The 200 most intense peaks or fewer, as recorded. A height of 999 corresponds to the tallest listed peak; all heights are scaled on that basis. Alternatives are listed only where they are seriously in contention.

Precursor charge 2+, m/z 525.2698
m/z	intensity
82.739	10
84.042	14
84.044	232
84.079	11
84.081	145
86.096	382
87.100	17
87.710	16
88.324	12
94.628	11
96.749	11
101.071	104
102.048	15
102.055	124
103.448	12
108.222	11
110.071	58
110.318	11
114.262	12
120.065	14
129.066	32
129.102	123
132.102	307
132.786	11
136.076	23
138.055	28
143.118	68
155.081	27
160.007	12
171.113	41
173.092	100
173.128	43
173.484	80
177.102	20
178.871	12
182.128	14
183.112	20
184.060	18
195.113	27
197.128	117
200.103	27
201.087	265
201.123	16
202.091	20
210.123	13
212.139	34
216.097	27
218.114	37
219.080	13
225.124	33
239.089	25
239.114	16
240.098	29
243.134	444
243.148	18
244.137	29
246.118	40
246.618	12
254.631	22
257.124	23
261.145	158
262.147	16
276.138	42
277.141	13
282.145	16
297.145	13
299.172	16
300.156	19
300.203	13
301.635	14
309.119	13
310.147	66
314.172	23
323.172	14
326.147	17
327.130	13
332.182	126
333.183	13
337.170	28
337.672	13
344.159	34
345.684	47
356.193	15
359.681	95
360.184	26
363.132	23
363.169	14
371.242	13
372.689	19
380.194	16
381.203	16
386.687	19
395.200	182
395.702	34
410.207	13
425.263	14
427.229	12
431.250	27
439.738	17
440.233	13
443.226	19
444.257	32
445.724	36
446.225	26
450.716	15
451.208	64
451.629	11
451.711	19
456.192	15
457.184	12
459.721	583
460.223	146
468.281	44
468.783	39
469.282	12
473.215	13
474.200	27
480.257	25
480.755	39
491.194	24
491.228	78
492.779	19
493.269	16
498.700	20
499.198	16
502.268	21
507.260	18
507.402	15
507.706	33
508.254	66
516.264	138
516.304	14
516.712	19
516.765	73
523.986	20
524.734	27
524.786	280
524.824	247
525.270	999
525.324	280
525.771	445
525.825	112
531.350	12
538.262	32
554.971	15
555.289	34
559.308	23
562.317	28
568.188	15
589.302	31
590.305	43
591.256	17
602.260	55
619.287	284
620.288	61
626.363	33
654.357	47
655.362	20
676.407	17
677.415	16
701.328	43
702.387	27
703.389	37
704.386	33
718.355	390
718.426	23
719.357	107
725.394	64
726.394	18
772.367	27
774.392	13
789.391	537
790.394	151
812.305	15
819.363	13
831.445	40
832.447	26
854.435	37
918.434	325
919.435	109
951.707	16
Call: KM[Oxidation]SQQVAEL (prob. 0.99)
Mass error: +2.6 ppm
Matched intensity: 72%
Species: Homo sapiens
Observed mass: 1048.525 Da
Stretches of unproven order: K1-M2
Matched peaks:
m/z 84.044: immonium E-18
m/z 84.081: immonium K-17
m/z 86.096: immonium L/I
m/z 87.100: immonium L/I 13C
m/z 101.071: immonium Q
m/z 102.055: immonium E
m/z 132.102: y1
m/z 143.118: int. VA-28
m/z 171.113: int. VA
m/z 173.092: int. AE-28
m/z 201.087: int. AE
m/z 202.091: int. AE 13C
m/z 212.139: b2-64
m/z 216.097: int. SQ
m/z 243.134: y2-18
m/z 244.137: y2-18 13C
m/z 246.118: b4^2
m/z 246.618: b4^2 13C
m/z 257.124: int. QQ
m/z 261.145: y2
m/z 262.147: y2 13C
m/z 276.138: b2
m/z 277.141: b2 13C
m/z 282.145: int. VAE-18
m/z 299.172: b3-64
m/z 300.156: int. VAE
m/z 301.635: b5-17^2
m/z 310.147: b5^2
m/z 314.172: y3-18
m/z 326.147: int. SQQ-18
m/z 332.182: y3
m/z 333.183: y3 13C
m/z 344.159: int. SQQ
m/z 356.193: int. QQV
m/z 359.681: b6^2
m/z 360.184: b6^2 13C
m/z 363.132: int. M[Oxidation]SQ
m/z 363.169: b3
m/z 386.687: b7-17^2
m/z 395.200: b7^2
m/z 395.702: b7^2 13C
m/z 427.229: b4-64
m/z 431.250: y4
m/z 443.226: int. SQQV
m/z 450.716: b8-18^2
m/z 451.208: b8-17^2
m/z 451.711: b8-17^2 13C
m/z 459.721: b8^2
m/z 460.223: b8^2 13C
m/z 473.215: b4-18
m/z 474.200: b4-17
m/z 491.194: int. M[Oxidation]SQQ
m/z 491.228: b4
m/z 493.269: precursor-64^2
m/z 516.264: precursor-18^2
m/z 516.765: precursor-18^2 13C
m/z 525.270: precursor^2
m/z 525.771: precursor^2 13C
m/z 555.289: b5-64
m/z 559.308: y5
m/z 602.260: b5-17
m/z 619.287: b5
m/z 620.288: b5 13C
m/z 654.357: b6-64
m/z 655.362: b6-64 13C
m/z 701.328: b6-17
m/z 718.355: b6
m/z 719.357: b6 13C
m/z 725.394: b7-64
m/z 726.394: b7-64 13C
m/z 772.367: b7-17
m/z 774.392: y7
m/z 789.391: b7
m/z 790.394: b7 13C
m/z 854.435: b8-64
m/z 918.434: b8
m/z 919.435: b8 13C

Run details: The sample was prepared from Homo sapiens. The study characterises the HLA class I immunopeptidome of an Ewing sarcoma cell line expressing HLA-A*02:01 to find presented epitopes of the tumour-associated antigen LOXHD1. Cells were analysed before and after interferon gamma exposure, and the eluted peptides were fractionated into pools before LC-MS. Recorded for this sample: run type: fraction series; strain: SK-N-MC expressing HLA-A*02:01; material: cells; health: Ewing sarcoma; treatment: interferon gamma; dose: 100 IU/mL; time: 24 h; extract: HLA class I peptides (bb7.2 immunoprecipitation); fraction: 5. Digestion: none; peptides measured without protease treatment. Run on Orbitrap Fusion, fragmented with HCD.